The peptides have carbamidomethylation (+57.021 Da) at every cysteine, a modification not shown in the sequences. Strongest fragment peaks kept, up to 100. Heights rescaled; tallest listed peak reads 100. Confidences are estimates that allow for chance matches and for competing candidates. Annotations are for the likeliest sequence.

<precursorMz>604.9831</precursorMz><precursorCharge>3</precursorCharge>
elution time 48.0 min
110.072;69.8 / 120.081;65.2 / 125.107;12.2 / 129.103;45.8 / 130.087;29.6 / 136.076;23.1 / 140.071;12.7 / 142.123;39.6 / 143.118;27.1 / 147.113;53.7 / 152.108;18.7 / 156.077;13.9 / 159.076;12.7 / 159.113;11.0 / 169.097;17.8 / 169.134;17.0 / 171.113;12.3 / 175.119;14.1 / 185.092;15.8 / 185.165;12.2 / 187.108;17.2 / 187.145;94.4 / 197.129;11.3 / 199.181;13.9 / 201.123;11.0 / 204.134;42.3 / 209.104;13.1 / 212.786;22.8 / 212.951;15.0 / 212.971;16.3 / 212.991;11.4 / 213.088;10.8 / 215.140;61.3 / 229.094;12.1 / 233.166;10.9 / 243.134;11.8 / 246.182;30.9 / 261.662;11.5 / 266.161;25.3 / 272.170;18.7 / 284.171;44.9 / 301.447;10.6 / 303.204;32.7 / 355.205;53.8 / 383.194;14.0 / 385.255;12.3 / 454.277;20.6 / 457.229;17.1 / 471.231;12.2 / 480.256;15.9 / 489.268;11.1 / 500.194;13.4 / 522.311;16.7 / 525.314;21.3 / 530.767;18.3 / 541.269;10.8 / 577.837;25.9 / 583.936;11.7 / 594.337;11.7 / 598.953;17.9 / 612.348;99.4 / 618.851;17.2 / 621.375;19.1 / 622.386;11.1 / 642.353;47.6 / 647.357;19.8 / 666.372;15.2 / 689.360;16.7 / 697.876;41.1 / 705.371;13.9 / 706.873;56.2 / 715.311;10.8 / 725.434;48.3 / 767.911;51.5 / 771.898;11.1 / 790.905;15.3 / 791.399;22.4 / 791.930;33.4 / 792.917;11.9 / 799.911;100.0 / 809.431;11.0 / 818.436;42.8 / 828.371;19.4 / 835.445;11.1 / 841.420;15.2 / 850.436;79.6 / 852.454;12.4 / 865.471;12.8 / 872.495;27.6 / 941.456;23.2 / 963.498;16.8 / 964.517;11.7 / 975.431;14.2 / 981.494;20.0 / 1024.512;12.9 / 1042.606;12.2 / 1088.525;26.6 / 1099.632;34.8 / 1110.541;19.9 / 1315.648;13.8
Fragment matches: 147.11 is y1 | 284.17 is y2 | 355.21 is y3 | 454.28 is y4 | 525.31 is y5 | 612.35 is y6 | 725.43 is y7 | 872.50 is y8 | 1042.61 is y10 | 1099.63 is y11 | 618.85 is y12++ | 647.36 is y13++ | 697.88 is y14++ | 799.91 is y16++ | 850.44 is y17++ | 215.14 is b2 | 828.37 is b9 | 941.46 is b10 | 471.23 is b10++ | 1088.53 is b11 | 129.10 is y1-H2O | 130.09 is y1-NH3 | 266.16 is y2-H2O | 594.34 is y6-H2O | 689.36 is y14-NH3++ | 767.91 is y16-CH4SO++ | 790.91 is y16-H2O++ | 791.40 is y16-NH3++ | 818.44 is y17-CH4SO++ | 841.42 is y17-H2O++ | 197.13 is b2-H2O | 187.15 is a2 | 143.12 is internal GL-CO | 159.08 is internal TG | 171.11 is internal GL | 201.12 is internal LS | 209.10 is internal AH | 110.07 is imm. H | 120.08 is imm. F
Match: LTGM(ox)TGHGGLFLSAVAHK - high, 99%
Calculated monoisotopic mass: 1811.9352 Da; Precursor error: -4.3 ppm; Intensity explained: 57%; Bond coverage: 16 of 17; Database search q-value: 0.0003; Taxon: Danio rerio

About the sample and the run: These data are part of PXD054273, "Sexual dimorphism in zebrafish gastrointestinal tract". Species: Danio rerio. Sample conditions: material: gastrointestinal tract. Protein digestion was performed with trypsin. Spectra were acquired by HCD fragmentation; the instrument was Q Exactive HF.